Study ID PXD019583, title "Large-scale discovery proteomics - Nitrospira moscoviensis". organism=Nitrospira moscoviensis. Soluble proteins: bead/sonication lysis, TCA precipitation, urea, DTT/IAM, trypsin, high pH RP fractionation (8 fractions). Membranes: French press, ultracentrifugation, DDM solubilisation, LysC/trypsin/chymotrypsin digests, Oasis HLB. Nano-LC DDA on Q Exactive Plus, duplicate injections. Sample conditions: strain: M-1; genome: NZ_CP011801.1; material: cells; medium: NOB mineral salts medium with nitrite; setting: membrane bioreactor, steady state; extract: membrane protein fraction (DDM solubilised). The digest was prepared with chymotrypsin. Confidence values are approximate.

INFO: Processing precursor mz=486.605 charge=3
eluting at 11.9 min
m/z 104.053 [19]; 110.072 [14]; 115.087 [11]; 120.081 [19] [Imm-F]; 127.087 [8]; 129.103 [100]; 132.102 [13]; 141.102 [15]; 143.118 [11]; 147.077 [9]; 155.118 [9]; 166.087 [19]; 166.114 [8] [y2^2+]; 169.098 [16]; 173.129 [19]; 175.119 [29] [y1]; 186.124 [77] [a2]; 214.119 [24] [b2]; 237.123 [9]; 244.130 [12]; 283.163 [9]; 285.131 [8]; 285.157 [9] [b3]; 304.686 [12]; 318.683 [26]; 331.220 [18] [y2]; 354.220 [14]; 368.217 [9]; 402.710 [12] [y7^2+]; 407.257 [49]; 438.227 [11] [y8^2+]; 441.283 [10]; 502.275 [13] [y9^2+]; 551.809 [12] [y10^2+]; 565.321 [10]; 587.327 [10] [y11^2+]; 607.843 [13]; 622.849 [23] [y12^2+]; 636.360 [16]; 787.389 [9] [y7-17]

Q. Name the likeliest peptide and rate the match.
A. NVAAVKAPGFGDRR [high, 99%]

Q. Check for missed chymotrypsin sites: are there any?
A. 1, located after F10.

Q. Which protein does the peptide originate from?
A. Chaperonin GroEL (groEL, A0A0K2G9S5), residues 271 to 284.

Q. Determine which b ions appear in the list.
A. b2 and b3.

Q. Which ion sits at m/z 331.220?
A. That peak, m/z 331.220, is y2: the last 2 residues (RR), charge 1+.